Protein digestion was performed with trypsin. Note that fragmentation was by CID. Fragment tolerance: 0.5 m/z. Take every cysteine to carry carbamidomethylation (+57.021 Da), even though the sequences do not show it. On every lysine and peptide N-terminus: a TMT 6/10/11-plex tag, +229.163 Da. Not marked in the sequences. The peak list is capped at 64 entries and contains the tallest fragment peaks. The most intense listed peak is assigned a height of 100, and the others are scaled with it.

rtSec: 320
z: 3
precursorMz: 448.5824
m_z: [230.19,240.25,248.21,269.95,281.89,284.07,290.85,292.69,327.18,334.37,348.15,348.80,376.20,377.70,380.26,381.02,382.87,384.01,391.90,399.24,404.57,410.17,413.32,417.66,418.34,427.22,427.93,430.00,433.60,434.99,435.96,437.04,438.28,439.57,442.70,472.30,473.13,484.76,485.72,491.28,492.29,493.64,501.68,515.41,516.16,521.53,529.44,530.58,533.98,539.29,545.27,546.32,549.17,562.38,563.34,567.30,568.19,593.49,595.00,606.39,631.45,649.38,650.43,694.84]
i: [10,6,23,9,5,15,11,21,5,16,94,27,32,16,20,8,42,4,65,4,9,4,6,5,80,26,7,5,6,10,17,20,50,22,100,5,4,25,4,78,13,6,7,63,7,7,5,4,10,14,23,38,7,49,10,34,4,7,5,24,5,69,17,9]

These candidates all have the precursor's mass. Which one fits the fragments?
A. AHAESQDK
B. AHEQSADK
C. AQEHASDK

(B)
Matched b and y ions by option: 6 for A, 12 for B and 7 for C.

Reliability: high, 99%
Explained peaks:
* 376.20 = y_1
* 491.28 = y_2
* 562.38 = y_3
* 649.38 = y_4
* 438.28 = b_2
* 567.30 = b_3
* 284.07 = b_3 2+
* 348.15 = b_4 2+
* 391.90 = b_5 2+
* 427.22 = b_6 2+
* 484.76 = b_7 2+
* 545.27 = y_3-NH3
* 382.87 = b_5-H2O 2+
* 418.34 = b_6-H2O 2+
* 539.29 = a_3
* 442.70 = precursor-H2O 3+
* 492.29 = y_2 isotope
* 563.34 = y_3 isotope
* 568.19 = b_3 isotope
* 650.43 = y_4 isotope